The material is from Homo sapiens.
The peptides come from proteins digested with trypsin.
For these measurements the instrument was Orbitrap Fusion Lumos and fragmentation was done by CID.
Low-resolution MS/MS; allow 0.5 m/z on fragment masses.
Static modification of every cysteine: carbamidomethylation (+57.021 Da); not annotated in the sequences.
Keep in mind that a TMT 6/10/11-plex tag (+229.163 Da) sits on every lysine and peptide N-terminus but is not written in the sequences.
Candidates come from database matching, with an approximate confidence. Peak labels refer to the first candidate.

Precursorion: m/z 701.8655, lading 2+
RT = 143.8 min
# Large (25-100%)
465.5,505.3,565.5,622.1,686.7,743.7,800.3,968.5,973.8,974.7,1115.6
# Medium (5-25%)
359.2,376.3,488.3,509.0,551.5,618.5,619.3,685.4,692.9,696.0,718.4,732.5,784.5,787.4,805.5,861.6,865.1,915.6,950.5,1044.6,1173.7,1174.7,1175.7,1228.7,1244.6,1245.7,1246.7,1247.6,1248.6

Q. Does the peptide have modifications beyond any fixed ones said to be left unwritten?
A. No, none.

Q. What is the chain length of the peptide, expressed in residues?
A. The peptide has 9 residues.

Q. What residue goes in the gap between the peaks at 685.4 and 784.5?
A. Delta = 99.1; match: valine (V) (residue mass 99.1).

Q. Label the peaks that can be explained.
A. b1 359.2; b2 488.3; b3 619.3; y5 685.4; p-H2O++ 692.9; b4 718.4; y6 784.5; b5-H2O 787.4; b5 805.5; y7 915.6; b6-H2O 950.5; b6 968.5; y8 1044.6; b7 1115.6; b8 1228.7

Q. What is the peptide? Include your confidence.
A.
1. EEMVSYFLR	very strong

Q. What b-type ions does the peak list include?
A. b1, b2, b3, b4, b5, b6, b7 and b8.

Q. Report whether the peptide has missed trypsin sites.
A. The peptide contains none.